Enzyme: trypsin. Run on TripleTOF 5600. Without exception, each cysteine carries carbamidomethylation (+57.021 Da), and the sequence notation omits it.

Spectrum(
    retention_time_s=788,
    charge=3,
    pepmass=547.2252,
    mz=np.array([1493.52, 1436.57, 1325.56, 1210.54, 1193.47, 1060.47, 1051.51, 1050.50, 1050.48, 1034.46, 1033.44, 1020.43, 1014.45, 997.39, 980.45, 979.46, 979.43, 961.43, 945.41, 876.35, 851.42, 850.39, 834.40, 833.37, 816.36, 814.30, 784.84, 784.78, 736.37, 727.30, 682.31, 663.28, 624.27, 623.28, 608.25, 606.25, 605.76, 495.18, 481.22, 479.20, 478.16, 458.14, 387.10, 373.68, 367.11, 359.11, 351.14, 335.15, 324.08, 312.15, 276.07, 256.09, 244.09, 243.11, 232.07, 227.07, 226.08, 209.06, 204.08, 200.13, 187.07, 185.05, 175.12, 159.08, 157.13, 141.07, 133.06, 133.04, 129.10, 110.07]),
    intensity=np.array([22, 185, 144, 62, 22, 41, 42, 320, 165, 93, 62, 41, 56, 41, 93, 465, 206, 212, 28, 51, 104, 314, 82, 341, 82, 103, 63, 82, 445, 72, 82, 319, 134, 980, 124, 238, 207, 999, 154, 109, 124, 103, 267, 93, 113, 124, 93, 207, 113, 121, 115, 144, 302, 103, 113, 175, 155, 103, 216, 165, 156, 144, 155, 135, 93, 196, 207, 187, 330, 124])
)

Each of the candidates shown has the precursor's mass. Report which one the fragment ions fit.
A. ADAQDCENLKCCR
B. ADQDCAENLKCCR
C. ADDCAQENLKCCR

B
Matches among the b and y ions: 9 for A, 13 for B and 9 for C.

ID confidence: 99%
Explained peaks:
y1	175.12
y2	335.15
y3	495.18
y4	623.28
y5	736.37
y6	850.39
y7	979.46
y8	1050.48
y9	1210.54
y9(2+)	605.76
y10	1325.56
y10(2+)	663.28
y11(2+)	727.30
b2	187.07
y3-NH3	478.16
y4-NH3	606.25
y6-NH3	833.37
y7-H2O	961.43
y7-H2O(2+)	481.22
y8-NH3	1033.44
y9-NH3	1193.47
y11-NH3	1436.57
a2	159.08
int CA-CO	204.08
int CA	232.07
int DC	276.07
imm(C(cam))	133.04